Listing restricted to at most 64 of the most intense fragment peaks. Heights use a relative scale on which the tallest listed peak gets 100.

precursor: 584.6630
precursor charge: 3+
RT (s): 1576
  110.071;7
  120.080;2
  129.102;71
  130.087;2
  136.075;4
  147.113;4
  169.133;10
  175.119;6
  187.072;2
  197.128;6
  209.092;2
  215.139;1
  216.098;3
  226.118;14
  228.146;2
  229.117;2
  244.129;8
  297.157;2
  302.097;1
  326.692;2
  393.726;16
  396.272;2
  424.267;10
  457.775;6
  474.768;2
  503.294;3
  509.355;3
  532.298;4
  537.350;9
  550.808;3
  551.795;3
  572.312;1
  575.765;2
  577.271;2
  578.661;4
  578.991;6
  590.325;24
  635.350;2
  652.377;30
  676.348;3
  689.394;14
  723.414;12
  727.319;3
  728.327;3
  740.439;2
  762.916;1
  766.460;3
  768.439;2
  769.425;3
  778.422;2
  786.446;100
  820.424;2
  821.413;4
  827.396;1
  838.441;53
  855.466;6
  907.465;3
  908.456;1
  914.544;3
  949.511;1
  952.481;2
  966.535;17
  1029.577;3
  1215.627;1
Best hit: RAPVIDADKPVSSQLR
Assignment confidence: 0.99
Other possibilities: -
PTMs: none
Formula: C75H130N24O24
Intensity explained: 72%
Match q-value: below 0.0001
Species: Mus musculus
Order not fixed by the main ion series: R1-A2, P3-V4, S13-L15
Annotated peaks:
m/z 175.119: y1
m/z 503.294: y4
m/z 590.325: y5
m/z 689.394: y6
m/z 786.446: y7
m/z 393.726: y7(2+)
m/z 914.544: y8
m/z 457.775: y8(2+)
m/z 1029.577: y9
m/z 550.808: y10(2+)
m/z 1215.627: y11
m/z 762.916: y14(2+)
m/z 228.146: b2
m/z 424.267: b4
m/z 537.350: b5
m/z 652.377: b6
m/z 326.692: b6(2+)
m/z 723.414: b7
m/z 838.441: b8
m/z 966.535: b9
m/z 532.298: b10(2+)
m/z 572.312: y5-H2O
m/z 768.439: y7-H2O
m/z 769.425: y7-NH3
m/z 635.350: b6-NH3
m/z 820.424: b8-H2O
m/z 821.413: b8-NH3
m/z 949.511: b9-NH3
m/z 474.768: b9-H2O(2+)
m/z 396.272: a4
m/z 509.355: a5
m/z 578.661: precursor-H2O(3+)
m/z 578.991: precursor-NH3(3+)
m/z 169.133: internal PV-CO
m/z 187.072: internal DA
m/z 197.128: internal PV
m/z 216.098: internal SQ
m/z 229.117: internal ID
m/z 244.129: internal DK
m/z 302.097: internal DAD

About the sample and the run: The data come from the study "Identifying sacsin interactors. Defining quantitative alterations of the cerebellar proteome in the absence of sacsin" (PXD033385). Species listed for the study: Homo sapiens and Mus musculus. Experimental condition: strain: C57BL/6; material: cerebellum; genotype: wild type; extract: whole tissue lysate (8 M urea); method: Orbitrap Exploris 480. Digestion: trypsin. For these spectra the fragmentation method was HCD.